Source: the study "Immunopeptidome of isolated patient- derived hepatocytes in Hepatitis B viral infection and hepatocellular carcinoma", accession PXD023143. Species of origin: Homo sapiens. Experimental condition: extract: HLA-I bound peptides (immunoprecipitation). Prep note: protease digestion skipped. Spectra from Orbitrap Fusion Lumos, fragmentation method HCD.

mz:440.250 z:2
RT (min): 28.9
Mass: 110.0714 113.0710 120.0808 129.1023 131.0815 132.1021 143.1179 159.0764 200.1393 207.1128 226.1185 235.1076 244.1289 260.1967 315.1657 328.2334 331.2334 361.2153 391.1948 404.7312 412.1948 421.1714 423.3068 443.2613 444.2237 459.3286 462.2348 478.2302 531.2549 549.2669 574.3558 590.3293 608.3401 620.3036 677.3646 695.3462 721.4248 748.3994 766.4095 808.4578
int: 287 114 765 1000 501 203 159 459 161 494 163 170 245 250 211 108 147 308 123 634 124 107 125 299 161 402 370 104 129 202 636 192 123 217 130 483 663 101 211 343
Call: ASFDKAKL
Chance of being right: 99%
Mods: none
Formula: C40H66N10O12
Bonds covered: 7 of 7
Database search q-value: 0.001
Source protein: Thymosin beta-10 (TMSB10, P63313)
Location: 11-18
Species: Homo sapiens
Measured neutral mass: 878.485 Da
Order not fixed by the main ion series: none
Interpreted peaks: {"120.08": "immonium F", "131.08": "a_2+", "132.10": "y_1+", "159.08": "b_2+", "200.14": "int KA", "207.11": "int SF-CO", "235.11": "int SF", "244.13": "int DK", "260.20": "y_2+", "315.17": "int DKA", "328.23": "int KAK", "331.23": "y_3+", "361.22": "y_6++", "391.19": "int FDK", "404.73": "y_7++", "421.17": "b_4+", "443.26": "int DKAK", "459.33": "y_4+", "462.23": "int FDKA", "478.23": "int SFDK", "531.25": "b_5-H2O+", "549.27": "b_5+", "574.36": "y_5+", "620.30": "b_6+", "721.42": "y_6+", "748.40": "b_7+", "808.46": "y_7+"}